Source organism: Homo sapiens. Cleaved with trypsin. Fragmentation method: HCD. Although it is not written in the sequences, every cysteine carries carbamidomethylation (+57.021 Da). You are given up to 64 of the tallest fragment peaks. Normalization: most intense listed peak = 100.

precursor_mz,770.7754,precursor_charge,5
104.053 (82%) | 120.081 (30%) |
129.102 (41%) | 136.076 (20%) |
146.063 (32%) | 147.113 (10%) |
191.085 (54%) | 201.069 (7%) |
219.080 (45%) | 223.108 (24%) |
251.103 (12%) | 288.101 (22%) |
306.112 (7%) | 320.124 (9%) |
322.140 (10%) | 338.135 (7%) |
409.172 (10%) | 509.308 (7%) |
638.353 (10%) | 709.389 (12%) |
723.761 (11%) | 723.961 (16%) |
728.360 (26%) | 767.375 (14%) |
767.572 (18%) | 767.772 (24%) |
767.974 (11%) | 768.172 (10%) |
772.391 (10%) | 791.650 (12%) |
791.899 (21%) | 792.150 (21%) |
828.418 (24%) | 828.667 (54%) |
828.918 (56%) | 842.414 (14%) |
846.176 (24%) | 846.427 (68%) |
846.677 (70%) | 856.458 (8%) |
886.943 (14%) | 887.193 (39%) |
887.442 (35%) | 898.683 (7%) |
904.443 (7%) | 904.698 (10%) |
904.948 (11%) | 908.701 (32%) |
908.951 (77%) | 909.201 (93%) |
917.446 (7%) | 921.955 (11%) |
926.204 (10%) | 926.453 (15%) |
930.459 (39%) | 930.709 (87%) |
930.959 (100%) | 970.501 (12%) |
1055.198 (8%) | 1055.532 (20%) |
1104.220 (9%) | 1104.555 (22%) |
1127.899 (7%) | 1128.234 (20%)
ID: MSSYAFFVQTCREEHKKKHPDSSVNFAEFSKK
Confidence: 90%
Lower-ranked matches: none
Chemical formula: C171H257N47O51S2; Mass error: +0.1 ppm; Explained intensity: 38%; Cleavages seen: 13 of 31; From protein: High mobility group protein B2 (HMGB2, P26583); Residues: 13-44; Order not fixed by the main ion series: M1-S2, F7-Q9, T10-H19, P20-V24, F29-K31
Ion assignments: 104.053: imm. M, 120.081: imm. F, 129.102: y(1)-H2O, 136.076: imm. Y, 147.113: y(1), 191.085: a(2), 201.069: b(2)-H2O, 219.080: b(2), 288.101: b(3)-H2O, 306.112: b(3), 320.124: int(SSY-H2O), 322.140: int(SYA), 338.135: int(SSY), 409.172: int(SSYA), 509.308: y(4), 638.353: y(5), 709.389: y(6), 728.360: y(13)++, 767.375: prec-NH3^5, 767.572: prec-NH3^5 13C, 767.772: prec-NH3^5 13C2, 767.974: prec-NH3^5 13C3, 856.458: y(7), 930.459: y(23)+++, 970.501: y(8), 1055.198: y(26)+++, 1055.532: y(26)+++ 13C, 1104.220: y(27)+++, 1104.555: y(27)+++ 13C, 1127.899: y(28)+++, 1128.234: y(28)+++ 13C